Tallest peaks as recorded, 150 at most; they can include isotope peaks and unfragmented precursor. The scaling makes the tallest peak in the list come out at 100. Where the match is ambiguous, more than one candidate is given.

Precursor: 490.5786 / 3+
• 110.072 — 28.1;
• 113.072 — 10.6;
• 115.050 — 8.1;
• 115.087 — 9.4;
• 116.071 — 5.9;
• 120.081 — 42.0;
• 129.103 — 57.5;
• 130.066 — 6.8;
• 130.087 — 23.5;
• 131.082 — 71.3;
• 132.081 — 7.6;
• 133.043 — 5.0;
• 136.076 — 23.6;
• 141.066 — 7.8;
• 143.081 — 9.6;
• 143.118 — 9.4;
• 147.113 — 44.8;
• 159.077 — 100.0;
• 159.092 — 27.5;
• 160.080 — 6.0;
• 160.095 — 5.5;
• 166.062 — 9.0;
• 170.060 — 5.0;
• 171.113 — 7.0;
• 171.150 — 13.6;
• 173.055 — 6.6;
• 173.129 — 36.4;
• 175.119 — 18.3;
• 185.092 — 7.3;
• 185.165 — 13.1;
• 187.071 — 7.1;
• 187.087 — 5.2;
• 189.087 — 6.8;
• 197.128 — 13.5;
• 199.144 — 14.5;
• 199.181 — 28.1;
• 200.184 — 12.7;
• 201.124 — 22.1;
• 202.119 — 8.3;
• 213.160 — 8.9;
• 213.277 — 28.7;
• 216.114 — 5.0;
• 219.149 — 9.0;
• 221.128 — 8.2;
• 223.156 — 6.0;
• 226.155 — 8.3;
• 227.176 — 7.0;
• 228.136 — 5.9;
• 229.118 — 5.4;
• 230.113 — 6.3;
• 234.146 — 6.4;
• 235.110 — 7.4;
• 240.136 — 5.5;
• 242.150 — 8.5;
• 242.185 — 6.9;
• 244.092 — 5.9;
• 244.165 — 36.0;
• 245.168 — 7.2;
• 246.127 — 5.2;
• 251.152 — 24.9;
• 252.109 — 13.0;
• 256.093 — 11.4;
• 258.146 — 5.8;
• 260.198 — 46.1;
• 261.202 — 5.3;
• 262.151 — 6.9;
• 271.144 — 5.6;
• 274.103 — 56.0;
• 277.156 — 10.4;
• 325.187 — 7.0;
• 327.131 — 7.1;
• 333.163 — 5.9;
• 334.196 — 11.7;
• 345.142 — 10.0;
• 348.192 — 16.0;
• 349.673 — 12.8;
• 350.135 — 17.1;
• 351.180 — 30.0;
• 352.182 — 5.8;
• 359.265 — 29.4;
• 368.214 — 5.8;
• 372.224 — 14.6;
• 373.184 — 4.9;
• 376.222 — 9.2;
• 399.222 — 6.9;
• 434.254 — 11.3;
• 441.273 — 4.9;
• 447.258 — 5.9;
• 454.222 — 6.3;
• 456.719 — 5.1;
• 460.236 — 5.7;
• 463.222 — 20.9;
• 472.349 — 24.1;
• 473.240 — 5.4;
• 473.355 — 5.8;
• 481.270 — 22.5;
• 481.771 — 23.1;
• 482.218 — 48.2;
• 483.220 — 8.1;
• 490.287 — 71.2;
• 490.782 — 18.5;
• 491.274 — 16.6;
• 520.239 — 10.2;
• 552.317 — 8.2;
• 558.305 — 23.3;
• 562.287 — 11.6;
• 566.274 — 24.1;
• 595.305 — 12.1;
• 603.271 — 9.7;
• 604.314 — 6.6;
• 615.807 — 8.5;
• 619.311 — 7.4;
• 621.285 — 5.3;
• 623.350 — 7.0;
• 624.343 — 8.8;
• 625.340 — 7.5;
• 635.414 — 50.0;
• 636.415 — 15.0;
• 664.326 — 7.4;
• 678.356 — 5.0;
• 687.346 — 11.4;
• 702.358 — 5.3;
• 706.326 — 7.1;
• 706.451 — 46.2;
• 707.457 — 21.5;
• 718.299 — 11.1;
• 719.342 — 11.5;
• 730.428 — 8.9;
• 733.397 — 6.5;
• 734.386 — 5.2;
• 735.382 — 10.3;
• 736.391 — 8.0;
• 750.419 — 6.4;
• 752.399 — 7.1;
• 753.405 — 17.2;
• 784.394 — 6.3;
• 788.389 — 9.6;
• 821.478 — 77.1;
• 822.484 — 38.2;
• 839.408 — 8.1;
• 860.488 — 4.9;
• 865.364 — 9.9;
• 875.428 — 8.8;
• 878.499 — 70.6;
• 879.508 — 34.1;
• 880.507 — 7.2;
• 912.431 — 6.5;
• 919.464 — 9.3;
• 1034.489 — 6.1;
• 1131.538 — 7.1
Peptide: HNVMISTEWGAPK
Confidence: 99%
Other contenders: none found
Modified residues: none; Molecular formula: C65H100N18O19S; Intensity explained: 20%; Bonds covered: 10 of 12; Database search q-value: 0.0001; Protein's organism: Danio rerio; Order not shown by the fragments: H1-N2, G10-A11
Labelled peaks: [(129.103, "y1-H2O"), (482.218, "b4"), (147.113, "y1"), (244.165, "y2"), (351.180, "b3"), (110.072, "immonium H"), (159.092, "immonium W"), (130.087, "y1-NH3"), (558.305, "y5"), (372.224, "y4"), (252.109, "b2"), (595.305, "b5"), (687.346, "y6"), (788.389, "y7"), (875.428, "y8"), (226.155, "y2-H2O"), (483.220, "b4 M+1"), (664.326, "b6-H2O"), (245.168, "y2 M+1"), (912.431, "b8"), (454.222, "a4"), (333.163, "b3-H2O"), (352.182, "b3 M+1"), (271.144, "y5-NH3++"), (160.095, "immonium W M+1"), (456.719, "b8++")]

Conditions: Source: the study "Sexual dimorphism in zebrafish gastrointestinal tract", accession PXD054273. The sample comes from Danio rerio. The sample: material: gastrointestinal tract. enzyme=trypsin. Instrument: Q Exactive HF (fragmentation by HCD).